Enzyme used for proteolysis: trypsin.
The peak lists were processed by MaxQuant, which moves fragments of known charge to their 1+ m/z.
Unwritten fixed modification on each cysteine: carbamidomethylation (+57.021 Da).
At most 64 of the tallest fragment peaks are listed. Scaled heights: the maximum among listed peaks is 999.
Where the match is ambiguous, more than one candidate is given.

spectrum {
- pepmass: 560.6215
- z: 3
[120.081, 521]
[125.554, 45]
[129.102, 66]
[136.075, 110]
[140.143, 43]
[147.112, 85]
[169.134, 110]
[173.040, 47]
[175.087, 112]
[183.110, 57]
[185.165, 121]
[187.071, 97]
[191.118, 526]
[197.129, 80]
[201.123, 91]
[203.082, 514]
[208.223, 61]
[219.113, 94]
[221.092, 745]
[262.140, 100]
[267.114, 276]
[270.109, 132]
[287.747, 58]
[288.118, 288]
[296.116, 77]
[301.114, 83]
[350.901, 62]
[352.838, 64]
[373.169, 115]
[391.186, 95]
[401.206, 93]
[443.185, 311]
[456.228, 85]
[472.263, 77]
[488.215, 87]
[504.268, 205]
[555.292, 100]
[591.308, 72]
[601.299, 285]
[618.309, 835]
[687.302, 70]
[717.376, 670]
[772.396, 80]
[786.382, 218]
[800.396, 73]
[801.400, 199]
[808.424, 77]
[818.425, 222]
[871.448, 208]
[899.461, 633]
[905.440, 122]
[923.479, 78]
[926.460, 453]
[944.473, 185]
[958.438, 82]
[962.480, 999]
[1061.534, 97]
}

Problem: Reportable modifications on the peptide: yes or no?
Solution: Negative.

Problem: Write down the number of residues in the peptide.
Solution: A total of 16 residues.

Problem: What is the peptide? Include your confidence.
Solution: AFGETIVGSTVNIEDK (confidence 99%)

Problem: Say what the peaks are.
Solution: 962.480 = y9, 618.309 = y5, 717.376 = y6, 191.118 = a2, 120.081 = immonium F, 288.118 = int GET, 601.299 = b6-H2O, 818.425 = y7, 504.268 = y4, 801.400 = y7-NH3, 944.473 = y9-H2O, 270.109 = int GET-H2O, 373.169 = y3-H2O, 262.140 = y2, 1061.534 = y10, 187.071 = int GE, 391.186 = y3, 219.113 = b2, 401.206 = y7-NH3++, 201.123 = int TV, 488.215 = b5-H2O, 147.112 = y1, 129.102 = y1-H2O

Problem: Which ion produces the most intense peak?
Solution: m/z 962.480 is y9: the last 9 residues (GSTVNIEDK), charge 1+.

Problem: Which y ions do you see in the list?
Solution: y1, y2, y3, y4, y5, y6, y7, y9 and y10.